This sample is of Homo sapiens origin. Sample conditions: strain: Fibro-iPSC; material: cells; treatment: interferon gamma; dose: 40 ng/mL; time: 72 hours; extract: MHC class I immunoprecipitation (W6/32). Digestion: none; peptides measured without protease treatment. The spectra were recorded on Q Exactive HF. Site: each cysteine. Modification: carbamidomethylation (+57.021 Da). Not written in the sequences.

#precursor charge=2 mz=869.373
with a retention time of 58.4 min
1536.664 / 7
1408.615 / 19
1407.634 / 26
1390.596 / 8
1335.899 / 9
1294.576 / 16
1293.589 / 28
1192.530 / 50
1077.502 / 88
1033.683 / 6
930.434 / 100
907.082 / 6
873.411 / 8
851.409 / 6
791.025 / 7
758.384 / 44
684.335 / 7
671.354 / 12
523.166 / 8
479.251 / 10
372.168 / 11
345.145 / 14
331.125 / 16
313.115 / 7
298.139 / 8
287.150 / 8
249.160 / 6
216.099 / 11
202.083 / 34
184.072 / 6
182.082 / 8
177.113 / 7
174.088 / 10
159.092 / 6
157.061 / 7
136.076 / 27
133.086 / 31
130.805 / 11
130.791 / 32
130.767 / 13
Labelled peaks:
136.08: immonium Y
174.09: a2+
182.08: y1+
184.07: b2-H2O+
202.08: b2+
216.10: int(NT)
313.12: b3-H2O+
331.13: b3+
345.15: y2+
671.35: y5+
758.38: y6+
873.41: y7+
930.43: y8+
1077.50: y9+
1192.53: y10+
1293.59: y11+
1390.60: y12-NH3+
1407.63: y12+
1536.66: y13+
ID: NSENTDFGDSGRLYY, 0.99
Modifications: none
Formula: C74H104N20O29
Intensity explained: 68%
Backbone bonds with an ion: 11 of 14
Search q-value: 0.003
Protein match: Zinc finger protein 462 (ZNF462, Q96JM2)
Location: 830-844